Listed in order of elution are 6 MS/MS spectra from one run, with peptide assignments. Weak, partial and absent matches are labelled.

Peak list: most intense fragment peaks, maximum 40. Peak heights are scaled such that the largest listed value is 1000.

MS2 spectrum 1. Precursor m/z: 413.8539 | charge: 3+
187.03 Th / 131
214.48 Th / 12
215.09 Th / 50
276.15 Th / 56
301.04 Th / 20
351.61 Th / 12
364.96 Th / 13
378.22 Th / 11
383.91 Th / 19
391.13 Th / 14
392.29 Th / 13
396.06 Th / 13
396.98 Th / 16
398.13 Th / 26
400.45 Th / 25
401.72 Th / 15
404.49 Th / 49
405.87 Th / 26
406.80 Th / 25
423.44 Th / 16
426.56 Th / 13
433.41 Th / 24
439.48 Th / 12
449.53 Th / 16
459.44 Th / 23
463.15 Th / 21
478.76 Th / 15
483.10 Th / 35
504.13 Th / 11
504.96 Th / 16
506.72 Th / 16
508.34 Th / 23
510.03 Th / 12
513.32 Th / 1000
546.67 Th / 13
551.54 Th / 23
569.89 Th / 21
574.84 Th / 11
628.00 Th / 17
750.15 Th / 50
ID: TIC(cam)KDC(cam)ADTR
Reliability: very high, 99%
Other contenders: none
Chemical formula: C47H82N16O19S2
Theoretical neutral mass: 1238.5384 Da
Organism: Trichococcus patagoniensis
Residues the ladder does not order: K4-D8, T9-R10
Peaks accounted for: a2 at 187.03, b2 at 215.09, y2 at 276.15, y7++ at 433.41, y8++ at 513.32, y9++ at 569.89

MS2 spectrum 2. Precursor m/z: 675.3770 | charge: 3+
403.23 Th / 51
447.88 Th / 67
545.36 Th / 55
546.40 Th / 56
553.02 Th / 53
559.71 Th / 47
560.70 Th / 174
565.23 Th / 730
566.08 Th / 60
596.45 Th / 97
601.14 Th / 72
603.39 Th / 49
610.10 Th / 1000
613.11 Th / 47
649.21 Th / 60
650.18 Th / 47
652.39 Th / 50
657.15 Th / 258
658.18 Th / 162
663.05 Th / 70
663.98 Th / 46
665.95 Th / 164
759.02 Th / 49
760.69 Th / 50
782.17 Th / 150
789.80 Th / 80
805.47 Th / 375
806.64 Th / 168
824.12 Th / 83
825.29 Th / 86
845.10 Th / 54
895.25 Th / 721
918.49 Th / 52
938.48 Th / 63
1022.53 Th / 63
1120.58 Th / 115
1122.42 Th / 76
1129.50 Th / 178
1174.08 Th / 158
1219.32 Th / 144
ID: HLFQQAGLPQVPYVAVTR
Reliability: high, 90%
Other contenders: none
Chemical formula: C94H146N26O24
Theoretical neutral mass: 2023.1003 Da
Organism: Trichococcus patagoniensis
Residues the ladder does not order: H1-G7, P9-Q10, P12-Y13, V16-R18
Peaks accounted for: y7++ at 403.23, y5 at 545.36, b10++ at 560.70, y10++ at 565.23, b11-H2O++ at 601.14, b11++ at 610.10, b7 at 782.17, b14++ at 789.80, y7 at 805.47, y7 isotope at 806.64, b15++ at 825.29, b8 at 895.25, b10 at 1120.58, y10 at 1129.50, b11 at 1219.32

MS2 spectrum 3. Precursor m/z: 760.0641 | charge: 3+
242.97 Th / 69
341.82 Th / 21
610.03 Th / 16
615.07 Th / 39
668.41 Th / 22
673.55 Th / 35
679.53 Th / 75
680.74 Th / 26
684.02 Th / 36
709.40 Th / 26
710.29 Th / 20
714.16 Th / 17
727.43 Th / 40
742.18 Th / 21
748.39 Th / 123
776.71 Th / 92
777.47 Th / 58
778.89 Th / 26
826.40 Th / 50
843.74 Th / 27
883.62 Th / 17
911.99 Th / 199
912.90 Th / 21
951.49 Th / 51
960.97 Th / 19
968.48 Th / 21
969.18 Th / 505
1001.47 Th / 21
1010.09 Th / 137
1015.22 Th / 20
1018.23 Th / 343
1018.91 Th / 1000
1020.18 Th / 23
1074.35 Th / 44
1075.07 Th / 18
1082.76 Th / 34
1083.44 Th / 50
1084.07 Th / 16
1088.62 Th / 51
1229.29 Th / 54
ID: IEVNGNVVSHPIEANIWQMK
Reliability: very high, 99%
Other contenders: none
Chemical formula: C101H160N28O30S
Theoretical neutral mass: 2277.1576 Da
Organism: Trichococcus patagoniensis
Residues the ladder does not order: G5-N6, S9-H10, P11-I16, W17-K20
Peaks accounted for: b2 at 242.97, b3 at 341.82, y10++ at 615.07, y12++ at 727.43, y13++ at 776.71, y14++ at 826.40, b16++ at 843.74, y16++ at 911.99, y17++ at 969.18, y18-NH3++ at 1010.09, y18++ at 1018.23, y19++ at 1082.76, y10 at 1229.29

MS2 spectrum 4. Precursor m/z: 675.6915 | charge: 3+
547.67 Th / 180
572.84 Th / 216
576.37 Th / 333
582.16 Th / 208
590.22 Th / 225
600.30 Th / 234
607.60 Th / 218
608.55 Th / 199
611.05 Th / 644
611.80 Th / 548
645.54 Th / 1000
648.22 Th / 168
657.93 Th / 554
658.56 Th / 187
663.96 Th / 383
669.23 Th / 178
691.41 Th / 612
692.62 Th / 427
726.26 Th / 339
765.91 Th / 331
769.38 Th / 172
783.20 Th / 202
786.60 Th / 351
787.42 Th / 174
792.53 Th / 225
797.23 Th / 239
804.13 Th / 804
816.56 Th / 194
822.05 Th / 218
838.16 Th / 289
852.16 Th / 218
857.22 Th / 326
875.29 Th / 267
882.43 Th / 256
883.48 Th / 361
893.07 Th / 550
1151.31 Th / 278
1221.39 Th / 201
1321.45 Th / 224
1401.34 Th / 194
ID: LQNYATIAFQALDGSGLSR
Reliability: high, 90%
Other contenders: none
Chemical formula: C89H141N25O29
Theoretical neutral mass: 2024.0327 Da
Organism: Trichococcus patagoniensis
Residues the ladder does not order: L1-A5, T6-S15, G16-L17, S18-R19
Peaks accounted for: b5 at 590.22, y12++ or b11++ at 611.05, y7 or b6 at 691.41, b15++ at 797.23, y8 or b7 at 804.13, y9 or b8 at 875.29, b17++ at 882.43, y12 or b11 at 1221.39

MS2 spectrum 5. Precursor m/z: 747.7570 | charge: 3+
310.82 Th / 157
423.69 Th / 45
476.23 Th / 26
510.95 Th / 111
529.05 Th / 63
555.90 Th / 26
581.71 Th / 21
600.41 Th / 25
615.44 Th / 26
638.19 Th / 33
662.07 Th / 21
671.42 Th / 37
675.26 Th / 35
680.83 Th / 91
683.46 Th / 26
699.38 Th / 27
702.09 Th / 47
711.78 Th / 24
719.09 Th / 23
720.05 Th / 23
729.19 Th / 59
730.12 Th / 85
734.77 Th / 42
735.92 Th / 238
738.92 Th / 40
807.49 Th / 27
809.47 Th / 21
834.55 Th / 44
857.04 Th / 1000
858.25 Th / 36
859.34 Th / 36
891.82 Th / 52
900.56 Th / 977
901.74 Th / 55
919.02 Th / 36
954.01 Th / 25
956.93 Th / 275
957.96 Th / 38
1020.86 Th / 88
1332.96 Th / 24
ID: EAQLSPEQILEFEKVVILR
Reliability: high, 90%
Other contenders: none
Chemical formula: C102H169N25O31
Theoretical neutral mass: 2240.2416 Da
Organism: Trichococcus patagoniensis
Residues the ladder does not order: E1-A2, P6-R19
Peaks accounted for: y12-NH3++ at 735.92, y14++ at 857.04, y15++ at 900.56, y16++ at 956.93, y17++ at 1020.86

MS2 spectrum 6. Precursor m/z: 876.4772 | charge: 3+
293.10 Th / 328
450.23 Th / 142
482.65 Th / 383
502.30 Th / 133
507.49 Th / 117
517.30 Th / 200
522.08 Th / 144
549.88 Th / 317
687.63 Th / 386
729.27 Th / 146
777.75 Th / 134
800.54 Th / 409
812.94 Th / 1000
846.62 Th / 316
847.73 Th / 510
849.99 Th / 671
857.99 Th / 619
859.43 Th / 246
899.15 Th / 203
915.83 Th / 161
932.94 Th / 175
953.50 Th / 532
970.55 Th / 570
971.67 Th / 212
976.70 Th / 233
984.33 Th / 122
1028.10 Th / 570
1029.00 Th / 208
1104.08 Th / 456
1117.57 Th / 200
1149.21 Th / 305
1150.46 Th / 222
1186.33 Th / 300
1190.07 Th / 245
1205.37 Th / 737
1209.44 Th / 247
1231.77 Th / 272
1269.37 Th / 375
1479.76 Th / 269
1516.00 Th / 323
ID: VVLDDSAQTVQLADAGMLLDLGAIAK
Reliability: low, 60%
Other contenders: none
Peaks accounted for: y16++ or y8 at 800.54, y17++ at 849.99, b17++ at 857.99, b23++ at 1149.21, b24++ at 1205.37, b12 at 1269.37

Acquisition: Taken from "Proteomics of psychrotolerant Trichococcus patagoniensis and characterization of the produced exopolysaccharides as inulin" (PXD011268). Species sampled: Trichococcus patagoniensis. Sample conditions: strain: DSM 18806T; material: cells; treatment: growth at 30 °C; extract: French press lysate, in-gel tryptic digest; fraction: gel slice b. Proteins were cut into peptides with trypsin. Instrument = LTQ Orbitrap; fragmentation = CID. Fragments were measured at unit resolution, so match them within 0.5 m/z.